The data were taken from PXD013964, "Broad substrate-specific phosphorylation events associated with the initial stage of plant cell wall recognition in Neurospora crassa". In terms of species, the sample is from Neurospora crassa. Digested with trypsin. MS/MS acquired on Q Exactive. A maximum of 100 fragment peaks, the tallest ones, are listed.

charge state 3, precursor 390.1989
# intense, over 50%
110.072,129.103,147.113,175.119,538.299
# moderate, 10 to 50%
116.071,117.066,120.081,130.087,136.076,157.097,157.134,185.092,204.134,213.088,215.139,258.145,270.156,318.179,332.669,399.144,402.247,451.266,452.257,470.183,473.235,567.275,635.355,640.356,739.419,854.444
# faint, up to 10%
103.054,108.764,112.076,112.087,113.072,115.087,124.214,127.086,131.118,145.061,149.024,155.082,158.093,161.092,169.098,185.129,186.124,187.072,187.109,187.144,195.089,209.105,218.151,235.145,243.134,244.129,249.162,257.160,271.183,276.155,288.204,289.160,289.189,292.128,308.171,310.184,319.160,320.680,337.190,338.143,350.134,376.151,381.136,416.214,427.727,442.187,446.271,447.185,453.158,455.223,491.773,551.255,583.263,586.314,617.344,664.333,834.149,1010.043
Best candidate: C[+57.0215]THALLGPDGK - 0.99
Formula: C49H81N15O16S
Error: +3.6 ppm
Matched intensity: 33%
Cleavages seen: 8 of 10
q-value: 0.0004
Protein match: Calcium-transporting ATPase (nca-1, Q1K909)
Location: 513-523
Protein's organism: Neurospora crassa
Precursor neutral mass: 1167.575 Da
Ion assignments: imm(H) 110.072; y1-H2O 129.103; y1-NH3 130.087; y1 147.113; y2-H2O 186.124; y2-NH3 187.109; y2 204.134; y3 319.160; b3-H2O 381.136; b3 399.144; y4 416.214; a4 442.187; y5-H2O 455.223; b4 470.183; y5 473.235; b5 583.263; y6 586.314